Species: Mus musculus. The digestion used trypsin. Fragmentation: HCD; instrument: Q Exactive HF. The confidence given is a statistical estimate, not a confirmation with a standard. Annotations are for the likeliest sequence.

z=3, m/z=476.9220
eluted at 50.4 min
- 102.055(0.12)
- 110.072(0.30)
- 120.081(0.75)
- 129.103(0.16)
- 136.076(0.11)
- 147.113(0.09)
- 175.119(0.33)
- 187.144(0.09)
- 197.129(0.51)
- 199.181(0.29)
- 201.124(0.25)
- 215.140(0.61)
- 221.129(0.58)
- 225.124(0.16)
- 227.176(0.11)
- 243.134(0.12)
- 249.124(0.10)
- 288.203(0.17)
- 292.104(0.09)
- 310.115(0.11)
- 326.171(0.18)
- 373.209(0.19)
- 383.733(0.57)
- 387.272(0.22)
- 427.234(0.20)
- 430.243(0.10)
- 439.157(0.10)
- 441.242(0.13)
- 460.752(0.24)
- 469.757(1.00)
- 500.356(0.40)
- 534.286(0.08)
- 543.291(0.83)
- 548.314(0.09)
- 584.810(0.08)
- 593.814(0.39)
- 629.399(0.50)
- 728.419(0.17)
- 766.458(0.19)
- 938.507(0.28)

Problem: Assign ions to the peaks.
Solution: y8(2+) = 469.757; y9(2+) = 543.291; F immonium = 120.081; a2 = 215.140; int. TF-28 = 221.129; y6(2+) = 383.733; y5 = 629.399; y4 = 500.356; y10(2+) = 593.814; y1 = 175.119; H immonium = 110.072; y8 = 938.507; y8-18(2+) = 460.752; y3 = 387.272; y6 = 766.458; b3-18 = 326.171; y2 = 288.203; b2-18 = 225.124; y7(2+) = 441.242; a1 = 102.055; b2 = 243.134; int. GDH = 310.115; int. GDHE = 439.157; int. TF = 249.124; y9-18(2+) = 534.286; y10-18(2+) = 584.810

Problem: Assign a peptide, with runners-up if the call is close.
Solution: ELTFGDHELVIR, 0.99